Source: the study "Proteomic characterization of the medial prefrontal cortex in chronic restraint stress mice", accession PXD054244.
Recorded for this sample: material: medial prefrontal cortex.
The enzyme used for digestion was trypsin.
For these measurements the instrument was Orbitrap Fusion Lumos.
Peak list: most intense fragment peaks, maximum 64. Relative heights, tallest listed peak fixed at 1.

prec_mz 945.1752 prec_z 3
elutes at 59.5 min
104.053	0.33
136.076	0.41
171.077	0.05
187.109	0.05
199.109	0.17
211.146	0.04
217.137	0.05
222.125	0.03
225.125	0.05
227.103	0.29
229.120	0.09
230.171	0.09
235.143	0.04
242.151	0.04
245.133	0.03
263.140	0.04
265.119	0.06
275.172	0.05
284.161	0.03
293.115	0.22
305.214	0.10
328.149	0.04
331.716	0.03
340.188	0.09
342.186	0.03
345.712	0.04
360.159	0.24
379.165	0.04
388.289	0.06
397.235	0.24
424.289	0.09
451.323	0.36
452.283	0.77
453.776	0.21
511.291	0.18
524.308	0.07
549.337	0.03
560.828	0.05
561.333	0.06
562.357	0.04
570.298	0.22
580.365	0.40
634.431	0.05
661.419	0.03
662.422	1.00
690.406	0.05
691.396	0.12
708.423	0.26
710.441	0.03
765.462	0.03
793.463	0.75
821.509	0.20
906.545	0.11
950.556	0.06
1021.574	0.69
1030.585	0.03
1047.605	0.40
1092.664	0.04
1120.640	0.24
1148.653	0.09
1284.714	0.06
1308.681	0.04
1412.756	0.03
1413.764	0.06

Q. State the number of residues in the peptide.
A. It has 18 residues.

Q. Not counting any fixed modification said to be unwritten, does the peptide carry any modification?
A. Yes, specifically a TMTpro tag on the N-terminus, carbamidomethylation on C11 and a TMTpro tag on K18.

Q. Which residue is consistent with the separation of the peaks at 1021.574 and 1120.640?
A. Difference 99.066, in line with valine (V) (residue mass 99.068).

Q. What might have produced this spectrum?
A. [TMTpro]-FPLMLDVYELC[Carbamidomethyl]TPELQEK[TMTpro]
Conf.: 0.99
Runners-up: nothing close

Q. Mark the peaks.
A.
451.323	y1
580.365	y2
708.423	y3
821.509	y4
950.556	y5
1047.605	y6
524.308	y6²⁺
1148.653	y7
1308.681	y8
452.283	b1
549.337	b2
662.422	b3
793.463	b4
906.545	b5
1021.574	b6
1120.640	b7
1412.756	b9
562.357	y2-H2O
690.406	y3-H2O
691.396	y3-NH3
345.712	y3-H2O²⁺
1030.585	y6-NH3
424.289	a1
634.431	a3
199.109	internal TP
211.146	internal PL
217.137	internal LM-CO
227.103	internal PE
229.120	internal LD
235.143	internal VY-CO
242.151	internal LQ
245.133	internal LM
263.140	internal VY
265.119	internal YE-CO
293.115	internal YE
328.149	internal TPE
340.188	internal PEL
342.186	internal PLM
360.159	internal MLD
570.298	internal PLMLD
104.053	imm M
136.076	imm Y
305.214	tag ion

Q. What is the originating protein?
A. Ubiquitin carboxyl-terminal hydrolase 14 (Usp14, Q9JMA1), residues 349 to 366.

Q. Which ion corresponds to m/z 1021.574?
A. m/z 1021.574 is b6: the first 6 residues (FPLMLD), charge 1+.

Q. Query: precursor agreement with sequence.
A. m/z calculated: 945.1719. Resulting error: +3.5 ppm.